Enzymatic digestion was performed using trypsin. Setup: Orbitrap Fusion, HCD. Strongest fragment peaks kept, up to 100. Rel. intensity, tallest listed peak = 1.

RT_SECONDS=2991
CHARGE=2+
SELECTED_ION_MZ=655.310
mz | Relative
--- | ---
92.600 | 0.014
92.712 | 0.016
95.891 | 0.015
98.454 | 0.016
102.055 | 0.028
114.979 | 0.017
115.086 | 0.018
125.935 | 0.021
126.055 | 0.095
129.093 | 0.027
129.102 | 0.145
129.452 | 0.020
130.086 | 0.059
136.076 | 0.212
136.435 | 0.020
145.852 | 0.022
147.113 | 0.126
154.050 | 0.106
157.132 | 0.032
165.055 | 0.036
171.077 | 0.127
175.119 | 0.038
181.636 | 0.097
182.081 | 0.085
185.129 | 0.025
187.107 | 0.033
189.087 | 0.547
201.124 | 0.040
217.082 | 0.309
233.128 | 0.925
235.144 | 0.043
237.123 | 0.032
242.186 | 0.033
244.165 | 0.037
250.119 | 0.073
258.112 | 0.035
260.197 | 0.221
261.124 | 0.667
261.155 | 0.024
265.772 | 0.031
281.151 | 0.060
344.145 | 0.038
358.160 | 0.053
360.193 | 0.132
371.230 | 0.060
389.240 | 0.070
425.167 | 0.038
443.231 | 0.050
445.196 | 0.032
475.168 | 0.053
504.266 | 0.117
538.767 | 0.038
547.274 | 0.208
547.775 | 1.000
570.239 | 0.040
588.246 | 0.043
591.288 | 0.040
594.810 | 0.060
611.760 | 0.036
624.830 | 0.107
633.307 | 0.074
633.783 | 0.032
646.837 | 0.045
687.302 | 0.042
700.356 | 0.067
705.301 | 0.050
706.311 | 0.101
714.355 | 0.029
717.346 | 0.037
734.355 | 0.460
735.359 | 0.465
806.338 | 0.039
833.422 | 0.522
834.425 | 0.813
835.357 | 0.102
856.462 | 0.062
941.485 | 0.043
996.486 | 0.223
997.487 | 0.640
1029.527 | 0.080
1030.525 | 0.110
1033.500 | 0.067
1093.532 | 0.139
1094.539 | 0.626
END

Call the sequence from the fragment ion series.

The precursor is at m/z 655.310, its charge is 2+, and its neutral mass is 1308.605 Da.

y-ion series, C-terminus onward, starting at 19.018 (water plus a proton):
y1 147.113: +128.095 = K
y2 260.197: +113.084 = L/I
y3 389.240: +129.043 = E
y4 504.266: +115.026 = D
y5 633.307: +129.041 = E
y6 734.355: +101.048 = T
y7 833.422: +99.067 = V
y8 996.486: +163.064 = Y
y9 1093.532: +97.046 = P
Last y -> MH+ (whole peptide): 216.08 = perhaps C + L/I, or D + T, or E + S (order unknown)

Putting the steps together: {216.08}PYVTEDELK. This is not a full sequence. Any L could be I.

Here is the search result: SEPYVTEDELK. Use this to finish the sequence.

SE accounts for the 216.08 gap (calc. 216.075).
The peptide's calculated mass is 1308.609 Da.

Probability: 0.99
Explained peaks:
- E immonium, 102.055
- y1-H2O, 129.102
- y1-NH3, 130.086
- Y immonium, 136.076
- y1, 147.113
- a2, 189.087
- b2, 217.082
- y2-H2O, 242.186
- y2, 260.197
- int(DEL), 358.160
- int(PYV), 360.193
- y3-H2O, 371.230
- y3, 389.240
- int(VTED), 445.196
- int(TEDE), 475.168
- y4, 504.266
- y9-NH3++, 538.767
- y9++, 547.274
- y5, 633.307
- y6, 734.355
- y7, 833.422
- y8, 996.486
- y9, 1093.532